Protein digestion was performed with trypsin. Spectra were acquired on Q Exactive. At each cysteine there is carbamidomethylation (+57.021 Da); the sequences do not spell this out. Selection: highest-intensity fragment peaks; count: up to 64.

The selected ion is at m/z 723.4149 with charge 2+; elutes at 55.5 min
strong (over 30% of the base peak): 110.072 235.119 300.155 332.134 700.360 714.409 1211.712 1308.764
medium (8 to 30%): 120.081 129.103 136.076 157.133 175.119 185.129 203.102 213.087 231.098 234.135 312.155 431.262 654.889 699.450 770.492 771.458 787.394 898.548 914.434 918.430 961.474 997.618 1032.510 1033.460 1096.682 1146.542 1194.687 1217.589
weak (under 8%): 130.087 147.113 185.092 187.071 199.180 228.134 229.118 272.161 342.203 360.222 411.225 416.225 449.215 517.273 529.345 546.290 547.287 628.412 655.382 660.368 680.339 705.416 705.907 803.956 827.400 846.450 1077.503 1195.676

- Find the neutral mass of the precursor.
  In daltons, 1444.815, from (m/z − 1.00728) × 2.

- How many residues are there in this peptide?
  Residues: 13.

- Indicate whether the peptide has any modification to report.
  Nope.

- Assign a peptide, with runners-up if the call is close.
  HPDVVQAAVLLQR
Posterior probability: 99%

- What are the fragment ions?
  imm H (110.072), y1 (175.119), internal-PD-CO (185.092), internal-PD (213.087), internal-VQ (228.134), b2 (235.119), internal-PDV (312.155), b3-H2O (332.134), internal-PDVV (411.225), b4 (449.215), y4 (529.345), y5 (628.412), y12 2+ (654.889), y6 (699.450), precursor-H2O 2+ (714.409), y7 (770.492), y8 (898.548), y9 (997.618), y10 (1096.682), y11-NH3 (1194.687), y11 (1211.712), y12 (1308.764)
Apparently also in the isolation window: TEGGAADWLTAEAR (2+), giving b2 (231.098), y5 (547.287), y6 (660.368), y7 (846.450), y8 (961.474), y9 (1032.510), y12 (1217.589)